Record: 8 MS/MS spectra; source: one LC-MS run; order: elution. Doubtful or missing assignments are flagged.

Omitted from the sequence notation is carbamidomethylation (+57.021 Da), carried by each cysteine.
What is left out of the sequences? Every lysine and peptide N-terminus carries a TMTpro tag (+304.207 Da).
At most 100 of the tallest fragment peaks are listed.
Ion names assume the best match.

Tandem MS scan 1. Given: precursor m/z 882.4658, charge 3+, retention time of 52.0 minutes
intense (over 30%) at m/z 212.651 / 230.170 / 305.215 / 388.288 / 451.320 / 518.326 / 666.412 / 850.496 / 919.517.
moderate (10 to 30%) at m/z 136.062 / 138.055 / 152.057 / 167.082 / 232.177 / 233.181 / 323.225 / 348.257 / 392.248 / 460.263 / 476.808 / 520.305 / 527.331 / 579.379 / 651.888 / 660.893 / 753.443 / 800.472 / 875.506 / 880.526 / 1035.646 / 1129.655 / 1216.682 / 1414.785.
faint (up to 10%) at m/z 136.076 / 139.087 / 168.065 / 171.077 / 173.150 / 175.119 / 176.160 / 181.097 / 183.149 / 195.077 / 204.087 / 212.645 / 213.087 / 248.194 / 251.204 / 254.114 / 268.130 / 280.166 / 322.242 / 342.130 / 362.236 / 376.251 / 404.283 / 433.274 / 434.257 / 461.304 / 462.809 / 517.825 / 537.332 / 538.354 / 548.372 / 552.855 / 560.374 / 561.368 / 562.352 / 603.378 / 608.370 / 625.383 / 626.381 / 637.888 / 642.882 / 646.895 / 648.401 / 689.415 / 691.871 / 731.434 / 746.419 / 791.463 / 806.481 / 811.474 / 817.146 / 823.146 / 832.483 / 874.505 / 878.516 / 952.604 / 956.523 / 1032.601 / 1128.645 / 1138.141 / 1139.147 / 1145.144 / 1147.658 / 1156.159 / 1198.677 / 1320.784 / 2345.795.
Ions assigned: 451.320 = y1+ +K, 579.379 = y2+ +Q, 666.412 = y3+ +S, 753.443 = y4+ +S, 850.496 = y5+ +P, 392.248 = b1+ +S, 520.305 = b2+ +Q, 952.604 = b3+ +K, 476.808 = b3++, 561.368 = y2-H2O+, 562.352 = y2-NH3+, 648.401 = y3-H2O+, 832.483 = y5-H2O+, 919.517 = y6-H3PO4+, 460.263 = y6-H3PO4++, 1032.601 = y7-H3PO4+, 1129.655 = y8-H3PO4+, 1216.682 = y9-H3PO4+, 1414.785 = y11-H3PO4+, 1035.646 = b4-H3PO4+, 518.326 = b4-H3PO4++, 1320.784 = b7-H3PO4+, 660.893 = b7-H3PO4++, 305.215 = whole tag
Peptide candidates: {"SQKT[Phospho]PTSPLS[Phospho]PSSQK": "high, 85%", "SQKTPTS[Phospho]PLS[Phospho]PSSQK": "very low, 15%"}
Same sequence; the site is what is uncertain.
Matched intensity: 47%

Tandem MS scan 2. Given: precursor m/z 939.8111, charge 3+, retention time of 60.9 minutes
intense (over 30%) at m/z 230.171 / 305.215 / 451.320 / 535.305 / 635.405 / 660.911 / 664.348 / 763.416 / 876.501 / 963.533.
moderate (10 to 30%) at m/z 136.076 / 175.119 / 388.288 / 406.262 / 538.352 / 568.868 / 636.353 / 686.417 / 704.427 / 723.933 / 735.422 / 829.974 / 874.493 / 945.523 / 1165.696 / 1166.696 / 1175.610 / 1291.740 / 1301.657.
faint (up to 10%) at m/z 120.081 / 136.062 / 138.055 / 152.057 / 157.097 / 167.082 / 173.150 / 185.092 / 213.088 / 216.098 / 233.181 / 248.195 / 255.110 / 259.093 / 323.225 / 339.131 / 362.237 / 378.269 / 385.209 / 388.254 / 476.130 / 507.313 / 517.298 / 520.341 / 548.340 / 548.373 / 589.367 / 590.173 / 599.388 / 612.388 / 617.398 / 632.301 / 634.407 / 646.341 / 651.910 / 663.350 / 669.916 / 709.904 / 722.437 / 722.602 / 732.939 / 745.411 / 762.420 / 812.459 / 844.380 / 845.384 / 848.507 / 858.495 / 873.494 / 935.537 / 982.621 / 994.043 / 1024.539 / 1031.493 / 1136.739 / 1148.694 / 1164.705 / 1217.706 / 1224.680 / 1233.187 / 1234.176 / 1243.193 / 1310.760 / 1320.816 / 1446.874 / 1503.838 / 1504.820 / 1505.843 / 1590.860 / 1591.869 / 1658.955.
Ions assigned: 451.320 = y1+ +K, 538.352 = y2+ +S, 635.405 = y3+ +P, 709.904 = y7++, 406.262 = b1+ +T, 535.305 = b2+ +E, 664.348 = b3+ +E, 763.416 = b4+ +V, 876.501 = b5+ +L, 963.533 = b6+ +S, 1175.610 = b8+ +PD, 520.341 = y2-H2O+, 617.398 = y3-H2O+, 704.427 = y4-H3PO4+, 1136.739 = y5-H3PO4+, 568.868 = y5-H3PO4++, 612.388 = y6-H3PO4++, 1320.816 = y7-H3PO4+, 660.911 = y7-H3PO4++, 517.298 = b2-H2O+, 646.341 = b3-H2O+, 745.411 = b4-H2O+, 858.495 = b5-H2O+, 945.523 = b6-H2O+, 1301.657 = b10-H3PO4+, 378.269 = a1+, 507.313 = a2+, 636.353 = a3+, 735.422 = a4+, 848.507 = a5+, 935.537 = a6+, 157.097 = internal SP-CO, 167.082 = internal SP-H2O, 185.092 = internal SP, 213.088 = internal PD, 259.093 = internal EE, 305.215 = whole tag
Peptide candidates: {"TEEVLSPDGS[Phospho]PSKS[Phospho]PSK": "high, 95%"}
Matched intensity: 61%

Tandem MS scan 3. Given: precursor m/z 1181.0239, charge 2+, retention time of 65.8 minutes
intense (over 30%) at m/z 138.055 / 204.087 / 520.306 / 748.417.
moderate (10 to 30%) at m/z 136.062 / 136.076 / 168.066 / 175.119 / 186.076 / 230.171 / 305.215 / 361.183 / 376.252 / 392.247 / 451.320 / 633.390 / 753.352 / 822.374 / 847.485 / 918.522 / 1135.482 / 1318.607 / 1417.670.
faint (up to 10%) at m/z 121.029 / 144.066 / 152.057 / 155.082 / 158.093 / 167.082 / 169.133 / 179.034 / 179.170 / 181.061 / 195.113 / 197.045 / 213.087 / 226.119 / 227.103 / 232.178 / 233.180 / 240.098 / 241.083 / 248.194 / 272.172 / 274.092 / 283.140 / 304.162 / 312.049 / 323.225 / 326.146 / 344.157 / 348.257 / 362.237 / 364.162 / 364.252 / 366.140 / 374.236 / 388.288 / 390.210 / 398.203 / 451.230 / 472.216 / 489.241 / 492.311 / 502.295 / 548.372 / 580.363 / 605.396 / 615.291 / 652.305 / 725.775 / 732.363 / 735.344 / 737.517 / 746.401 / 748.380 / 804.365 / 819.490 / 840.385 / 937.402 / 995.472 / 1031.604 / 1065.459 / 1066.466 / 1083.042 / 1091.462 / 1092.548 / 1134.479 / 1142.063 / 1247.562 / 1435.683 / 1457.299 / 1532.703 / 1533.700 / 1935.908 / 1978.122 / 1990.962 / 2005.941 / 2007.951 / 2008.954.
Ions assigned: 175.119 = y1+ +R, 304.162 = y2+ +E, 361.183 = y3+ +G, 489.241 = y4+ +Q, 652.305 = y5+ +Y, 753.352 = y6+ +T, 392.247 = b1+ +S, 520.306 = b2+ +Q, 633.390 = b3+ +I, 748.417 = b4+ +D, 847.485 = b5+ +V, 918.522 = b6+ +A, 1031.604 = b7+ +L, 158.093 = y1-NH3+, 344.157 = y3-NH3+, 472.216 = y4-NH3+, 735.344 = y6-H2O+, 822.374 = y7-H3PO4+, 937.402 = y8-H3PO4+, 1065.459 = y9-H3PO4+, 502.295 = b2-H2O+, 364.252 = a1+, 492.311 = a2+, 605.396 = a3+, 819.490 = a5+, 136.076 = imm(Y), 305.215 = whole tag, 1066.466 = y9-H3PO4+ isotope
Peptide candidates: {"SQIDVALS[Phospho]QDS[Phospho]TYQGER": "moderate, 80%", "SQIDVALS[Phospho]QDST[Phospho]YQGER": "very low, 20%"}
Same sequence; the site is what is uncertain.

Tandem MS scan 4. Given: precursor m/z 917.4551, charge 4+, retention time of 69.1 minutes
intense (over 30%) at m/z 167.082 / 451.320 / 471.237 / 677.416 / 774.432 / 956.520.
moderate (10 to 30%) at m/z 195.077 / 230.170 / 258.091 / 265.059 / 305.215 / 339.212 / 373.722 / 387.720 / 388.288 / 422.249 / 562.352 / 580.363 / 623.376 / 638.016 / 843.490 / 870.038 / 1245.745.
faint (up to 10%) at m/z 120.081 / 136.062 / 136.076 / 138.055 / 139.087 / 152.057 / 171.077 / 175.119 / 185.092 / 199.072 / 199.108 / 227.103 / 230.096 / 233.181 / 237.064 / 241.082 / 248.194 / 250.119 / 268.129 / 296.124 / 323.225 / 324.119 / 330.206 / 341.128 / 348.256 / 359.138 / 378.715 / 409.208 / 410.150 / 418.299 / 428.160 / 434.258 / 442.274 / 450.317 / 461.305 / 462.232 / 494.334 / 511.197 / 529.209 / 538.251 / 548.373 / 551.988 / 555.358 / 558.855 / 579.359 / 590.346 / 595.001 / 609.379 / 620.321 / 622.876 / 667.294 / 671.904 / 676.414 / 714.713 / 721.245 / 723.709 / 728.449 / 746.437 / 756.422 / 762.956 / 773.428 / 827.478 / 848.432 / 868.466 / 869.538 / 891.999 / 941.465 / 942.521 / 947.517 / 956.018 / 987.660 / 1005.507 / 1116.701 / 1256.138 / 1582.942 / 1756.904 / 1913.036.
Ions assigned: 451.320 = y1+ +K, 580.363 = y2+ +E, 677.416 = y3+ +P, 339.212 = y3++, 941.465 = y5+ +PS[Phospho], 471.237 = y5++, 442.274 = b1+ +H, 555.358 = b2+ +I, 987.660 = b3+ +K, 494.334 = b3++, 1116.701 = b4+ +E, 558.855 = b4++, 1245.745 = b5+ +E, 623.376 = b5++, 671.904 = b6++ +P, 728.449 = b7++ +L, 1005.507 = b11++, 562.352 = y2-H2O+, 330.206 = y3-H2O++, 746.437 = y4-H3PO4+, 373.722 = y4-H3PO4++, 843.490 = y5-H3PO4+, 422.249 = y5-H3PO4++, 462.232 = y5-H2O++, 762.956 = b8-H3PO4++, 827.478 = b9-H3PO4++, 891.999 = b10-H3PO4++, 956.520 = b11-H3PO4++, 199.108 = internal EP-CO, 227.103 = internal EP, 230.096 = internal PC-CO, 237.064 = internal PS[Phospho]-CO, 258.091 = internal PC, 265.059 = internal PS[Phospho], 341.128 = internal PCT-H2O, 359.138 = internal PCT, 305.215 = whole tag
Peptide candidates: {"HIKEEPLS[Phospho]EEEPCTSTAVPS[Phospho]PEK": "very high, 99%"}
Matched intensity: 52%

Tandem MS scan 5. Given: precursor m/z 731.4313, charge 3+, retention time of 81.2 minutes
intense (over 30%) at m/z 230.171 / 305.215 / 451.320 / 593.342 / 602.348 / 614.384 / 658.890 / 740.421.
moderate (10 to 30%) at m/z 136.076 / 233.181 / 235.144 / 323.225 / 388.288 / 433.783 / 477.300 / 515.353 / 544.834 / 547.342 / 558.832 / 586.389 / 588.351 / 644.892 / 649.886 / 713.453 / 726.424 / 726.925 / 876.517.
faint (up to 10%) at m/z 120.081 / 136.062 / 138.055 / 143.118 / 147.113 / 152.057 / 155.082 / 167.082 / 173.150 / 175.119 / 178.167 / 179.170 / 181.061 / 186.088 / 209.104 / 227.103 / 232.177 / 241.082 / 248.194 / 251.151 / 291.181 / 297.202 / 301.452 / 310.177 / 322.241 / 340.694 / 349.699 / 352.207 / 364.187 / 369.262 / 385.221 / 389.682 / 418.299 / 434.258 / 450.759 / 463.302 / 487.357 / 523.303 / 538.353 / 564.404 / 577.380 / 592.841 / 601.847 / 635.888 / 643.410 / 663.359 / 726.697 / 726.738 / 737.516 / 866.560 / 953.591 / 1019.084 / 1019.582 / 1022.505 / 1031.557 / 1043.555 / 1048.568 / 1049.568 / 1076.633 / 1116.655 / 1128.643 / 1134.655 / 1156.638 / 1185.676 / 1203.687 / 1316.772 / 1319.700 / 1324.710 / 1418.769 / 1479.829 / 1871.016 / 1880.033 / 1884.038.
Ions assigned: 451.320 = y1+ +K, 614.384 = y2+ +Y, 713.453 = y3+ +V, 876.517 = y4+ +Y, 1076.633 = y6+ +SI, 737.516 = b1+ +K, 369.262 = b1++, 866.560 = b2+ +E, 433.783 = b2++, 953.591 = b3+ +S, 477.300 = b3++, 1116.655 = b4+ +Y, 558.832 = b4++, 1203.687 = b5+ +S, 602.348 = b5++, 1316.772 = b6+ +I, 658.890 = b6++, 1479.829 = b7+ +Y, 740.421 = b7++, 1185.676 = b5-H2O+, 593.342 = b5-H2O++, 649.886 = b6-H2O++, 364.187 = internal YSI, 136.076 = imm(Y), 305.215 = whole tag
Peptide candidates: {"KESYSIYVYK": "very high, 99%"}
Matched intensity: 52%

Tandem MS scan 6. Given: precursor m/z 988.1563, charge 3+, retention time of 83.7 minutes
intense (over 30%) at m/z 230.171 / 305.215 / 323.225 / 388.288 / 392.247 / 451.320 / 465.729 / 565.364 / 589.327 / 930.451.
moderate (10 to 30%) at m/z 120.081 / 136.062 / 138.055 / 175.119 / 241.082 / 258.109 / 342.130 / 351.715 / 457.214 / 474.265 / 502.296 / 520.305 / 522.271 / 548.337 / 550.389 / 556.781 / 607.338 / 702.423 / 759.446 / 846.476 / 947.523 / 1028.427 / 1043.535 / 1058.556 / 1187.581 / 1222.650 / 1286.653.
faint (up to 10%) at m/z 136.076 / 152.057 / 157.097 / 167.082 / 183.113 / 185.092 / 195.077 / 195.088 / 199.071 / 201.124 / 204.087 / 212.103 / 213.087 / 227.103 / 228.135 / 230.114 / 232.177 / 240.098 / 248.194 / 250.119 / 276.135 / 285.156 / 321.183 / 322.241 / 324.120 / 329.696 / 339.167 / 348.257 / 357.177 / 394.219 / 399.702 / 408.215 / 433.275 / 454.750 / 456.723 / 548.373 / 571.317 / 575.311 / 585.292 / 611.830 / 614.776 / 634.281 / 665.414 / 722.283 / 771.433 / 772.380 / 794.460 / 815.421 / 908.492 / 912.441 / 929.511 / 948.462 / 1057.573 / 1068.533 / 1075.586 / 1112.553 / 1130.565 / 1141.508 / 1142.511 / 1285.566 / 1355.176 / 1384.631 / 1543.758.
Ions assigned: 451.320 = y1+ +K, 565.364 = y2+ +N, 702.423 = y3+ +H, 351.715 = y3++, 759.446 = y4+ +G, 846.476 = y5+ +S, 947.523 = y6+ +T, 474.265 = y6++, 1075.586 = y7+ +Q, 1222.650 = y8+ +F, 611.830 = y8++, 392.247 = b1+ +S, 520.305 = b2+ +Q, 1028.427 = b6+, 1141.508 = b7+ +L, 1285.566 = b9+ +SG, 1384.631 = b10+ +V, 548.337 = y2-NH3+, 929.511 = y6-H2O+, 1057.573 = y7-H2O+, 1058.556 = y7-NH3+, 502.296 = b2-H2O+, 589.327 = b3-H3PO4+, 815.421 = b5-H3PO4+, 930.451 = b6-H3PO4+, 1043.535 = b7-H3PO4+, 1130.565 = b8-H3PO4+, 1187.581 = b9-H3PO4+, 1286.653 = b10-H3PO4+, 1543.758 = b12-H3PO4+, 157.097 = internal GV, 183.113 = internal LS-H2O, 195.088 = internal GH, 201.124 = internal LS, 212.103 = internal QT-H2O, 227.103 = internal PE, 228.135 = internal VQ, 230.114 = internal QT, 240.098 = internal QE-H2O, 258.109 = internal QE, 276.135 = internal FQ, 285.156 = internal GVQ, 324.120 = internal PED-H2O, 339.167 = internal VQE-H2O, 342.130 = internal PED, 357.177 = internal VQE, 120.081 = imm(F), 305.215 = whole tag, 1142.511 = b7+ isotope
Peptide candidates: {"SQS[Phospho]PEDLSGVQEVFQTSGHNK": "very high, 99%"}
Matched intensity: 64%

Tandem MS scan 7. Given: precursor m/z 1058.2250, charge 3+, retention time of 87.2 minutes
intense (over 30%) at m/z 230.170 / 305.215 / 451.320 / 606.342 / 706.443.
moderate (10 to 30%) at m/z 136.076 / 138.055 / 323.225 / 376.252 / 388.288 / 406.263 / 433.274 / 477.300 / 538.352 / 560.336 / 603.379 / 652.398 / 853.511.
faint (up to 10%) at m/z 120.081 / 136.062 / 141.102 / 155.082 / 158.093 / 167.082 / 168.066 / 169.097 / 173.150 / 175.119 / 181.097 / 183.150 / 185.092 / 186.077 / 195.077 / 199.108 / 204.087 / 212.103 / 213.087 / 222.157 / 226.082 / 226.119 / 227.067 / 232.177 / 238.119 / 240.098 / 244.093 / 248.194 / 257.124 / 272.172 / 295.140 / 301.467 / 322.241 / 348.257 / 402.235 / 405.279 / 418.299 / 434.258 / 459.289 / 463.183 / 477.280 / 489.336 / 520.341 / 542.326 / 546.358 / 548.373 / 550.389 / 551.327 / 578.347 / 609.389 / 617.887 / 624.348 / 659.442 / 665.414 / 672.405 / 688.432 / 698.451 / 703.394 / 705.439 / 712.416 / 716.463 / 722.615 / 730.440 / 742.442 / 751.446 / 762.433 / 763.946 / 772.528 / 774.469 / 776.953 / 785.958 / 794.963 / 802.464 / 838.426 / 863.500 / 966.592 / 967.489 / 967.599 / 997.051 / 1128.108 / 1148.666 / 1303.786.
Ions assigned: 451.320 = y1+ +K, 538.352 = y2+ +S, 609.389 = y3+ +A, 706.443 = y4+ +P, 853.511 = y5+ +F, 966.592 = y6+ +L, 406.263 = b1+ +T, 477.300 = b2+ +A, 606.342 = b3+ +E, 703.394 = b4+ +P, 802.464 = b5+ +V, 617.887 = b6++ +K, 520.341 = y2-H2O+, 688.432 = y4-H2O+, 459.289 = b2-H2O+, 1303.786 = b7-H3PO4+, 652.398 = b7-H3PO4++, 751.446 = b9-H3PO4++, 794.963 = b10-H3PO4++, 578.347 = a3+, 774.469 = a5+, 141.102 = internal PA-CO, 167.082 = internal SP-H2O, 169.097 = internal PA, 181.097 = internal PT-H2O, 185.092 = internal SP, 199.108 = internal PT, 120.081 = imm(F), 305.215 = whole tag, 967.599 = y6+ isotope
Peptide candidates: {"TAEPVKS[Phospho]PTSPT[Phospho]QNLFPASK": "low, 55%", "TAEPVKS[Phospho]PTS[Phospho]PTQNLFPASK": "low, 40%"}
Same sequence; the site is what is uncertain.

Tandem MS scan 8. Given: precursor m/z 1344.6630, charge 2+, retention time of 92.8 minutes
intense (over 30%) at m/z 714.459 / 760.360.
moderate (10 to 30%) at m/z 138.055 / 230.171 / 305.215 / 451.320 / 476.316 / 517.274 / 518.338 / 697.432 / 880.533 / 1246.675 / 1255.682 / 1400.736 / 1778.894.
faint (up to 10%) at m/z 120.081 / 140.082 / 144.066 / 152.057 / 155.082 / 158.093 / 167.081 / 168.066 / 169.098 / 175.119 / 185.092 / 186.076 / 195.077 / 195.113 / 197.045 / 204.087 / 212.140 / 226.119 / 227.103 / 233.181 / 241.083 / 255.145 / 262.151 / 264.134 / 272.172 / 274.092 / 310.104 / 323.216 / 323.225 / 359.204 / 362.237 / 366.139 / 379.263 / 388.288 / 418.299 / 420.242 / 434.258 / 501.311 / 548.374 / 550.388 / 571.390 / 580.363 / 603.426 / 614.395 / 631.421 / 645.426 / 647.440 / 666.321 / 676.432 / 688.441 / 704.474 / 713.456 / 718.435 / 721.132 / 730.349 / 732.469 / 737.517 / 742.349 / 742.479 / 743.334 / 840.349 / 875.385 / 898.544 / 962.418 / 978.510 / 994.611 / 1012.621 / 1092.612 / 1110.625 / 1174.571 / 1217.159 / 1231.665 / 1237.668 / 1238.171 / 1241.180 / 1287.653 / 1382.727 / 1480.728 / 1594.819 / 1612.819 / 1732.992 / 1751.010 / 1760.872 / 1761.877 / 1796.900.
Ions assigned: 175.119 = y1+ +R, 272.172 = y2+ +P, 359.204 = y3+ +S, 517.274 = y5+ +AS, 760.360 = y7+ +NE, 875.385 = y8+ +D, 962.418 = y9+ +S, 1174.571 = y11+ +VL, 1287.653 = y12+ +I, 1400.736 = y13+ +I, 1612.819 = y15+ +PD, 362.237 = b1+ +G, 518.338 = b2+ +R, 631.421 = b3+ +L, 158.093 = y1-NH3+, 255.145 = y2-NH3+, 742.349 = y7-H2O+, 743.334 = y7-NH3+, 1382.727 = y13-H2O+, 1594.819 = y15-H2O+, 1778.894 = y17-H3PO4+, 501.311 = b2-NH3+, 614.395 = b3-NH3+, 714.459 = b4-H3PO4+, 978.510 = b6-H3PO4+, 1796.900 = b13-NH3+, 603.426 = a3+, 167.081 = internal SP-H2O, 185.092 = internal SP, 305.215 = whole tag
Peptide candidates: {"GRLT[Phospho]PS[Phospho]PDIIVLSDNEASSPR": "high, 90%"}
Matched intensity: 45%

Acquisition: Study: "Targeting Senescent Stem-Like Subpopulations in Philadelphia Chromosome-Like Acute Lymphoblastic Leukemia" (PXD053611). This one is from Mus musculus. Sample conditions: run type: fraction series; material: leukemia cells from xenograft; health: CRLF2-rearranged Ph-like B-cell acute lymphoblastic leukemia; treatment: ruxolitinib in vivo; extract: TiO2 phosphopeptide enrichment; mixed channels: ruxolitinib 0, 3, 7, 28, 56 days in two xenograft models; fraction: 12. Enzyme: trypsin. The instrument in this experiment was Q Exactive HF; ions were fragmented by HCD.